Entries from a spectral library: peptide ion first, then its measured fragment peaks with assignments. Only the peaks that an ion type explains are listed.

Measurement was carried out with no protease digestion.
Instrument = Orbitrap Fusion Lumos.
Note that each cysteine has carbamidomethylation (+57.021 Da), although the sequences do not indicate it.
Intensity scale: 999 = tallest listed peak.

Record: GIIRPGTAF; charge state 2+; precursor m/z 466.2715
112.086 [16] (R-NH3 immonium); 120.080 [364] (F immonium)
143.117 [434] (a_2); 155.080 [20] (int(PG))
166.086 [495] (y_1); 171.112 [76] (b_2)
173.092 [11] (int(TA)); 237.122 [91] (y_2)
256.128 [29] (int(PGT)); 270.192 [28] (int(IR))
284.196 [11] (b_3); 327.165 [33] (int(PGTA))
348.211 [13] (b_7²⁺); 412.302 [28] (a_4)
440.296 [192] (b_4); 474.233 [22] (y_5-H2O)
492.243 [122] (y_5); 594.373 [38] (b_6)
630.332 [13] (y_6-H2O); 631.324 [12] (y_6-NH3)
648.344 [255] (y_6); 667.423 [159] (a_7)
677.407 [220] (b_7-H2O); 695.418 [348] (b_7)
738.460 [580] (a_8); 743.419 [29] (y_7-H2O)
748.441 [18] (b_8-H2O); 761.428 [999] (y_7)
766.455 [553] (b_8)
Chance of being right: 99%